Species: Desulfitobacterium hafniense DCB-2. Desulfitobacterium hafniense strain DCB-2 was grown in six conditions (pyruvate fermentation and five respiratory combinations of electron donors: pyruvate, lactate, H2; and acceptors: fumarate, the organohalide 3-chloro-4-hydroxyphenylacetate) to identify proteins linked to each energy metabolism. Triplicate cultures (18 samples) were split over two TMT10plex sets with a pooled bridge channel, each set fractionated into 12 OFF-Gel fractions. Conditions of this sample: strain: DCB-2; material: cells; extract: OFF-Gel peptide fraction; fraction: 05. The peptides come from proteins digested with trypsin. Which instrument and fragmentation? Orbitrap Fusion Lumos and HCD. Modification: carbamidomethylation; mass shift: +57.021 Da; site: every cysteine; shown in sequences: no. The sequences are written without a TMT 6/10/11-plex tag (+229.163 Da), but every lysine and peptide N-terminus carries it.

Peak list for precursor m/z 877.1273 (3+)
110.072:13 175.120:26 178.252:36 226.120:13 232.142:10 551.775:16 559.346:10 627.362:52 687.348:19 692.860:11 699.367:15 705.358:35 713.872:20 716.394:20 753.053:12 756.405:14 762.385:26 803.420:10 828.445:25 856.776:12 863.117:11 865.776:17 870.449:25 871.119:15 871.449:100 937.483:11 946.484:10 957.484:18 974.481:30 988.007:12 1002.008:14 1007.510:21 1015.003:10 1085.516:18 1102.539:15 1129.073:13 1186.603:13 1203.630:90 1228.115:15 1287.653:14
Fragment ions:
y1 +R: 175.120
y2 +G: 232.142
y6: 627.362
y7 +E: 756.405
y8 +N: 870.449
y9 +H: 1007.510
y11 +PV: 1203.630
y15 2+: 828.445
y17 2+ +EE: 957.484
y18 2+ +D: 1015.003
b4: 716.394
b6 +EE: 974.481
b7 +Q: 1102.539
b7 2+: 551.775
b10 2+ +PAR: 713.872
b14 2+: 937.483
b15 2+ +E: 1002.008
b20 2+: 1228.115
y11-NH3: 1186.603
b4-NH3: 699.367
b7-NH3: 1085.516
b10-NH3 2+: 705.358
b12-NH3 2+: 803.420
a6: 946.484
p-H2O 3+: 871.119
p-NH3 3+: 871.449
QP internal: 226.120
H immonium: 110.072
Proposed sequence: TNRDEEQPARPVHNEGPQIGR 99%
Modifications: only the fixed ones
Elemental formula: C106[13C]4H178N37[15N]O37
Mass error: +10.7 ppm
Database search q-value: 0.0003
Source protein: Protein translocase subunit SecA (secA, Q24MT3)
Species: Desulfitobacterium hafniense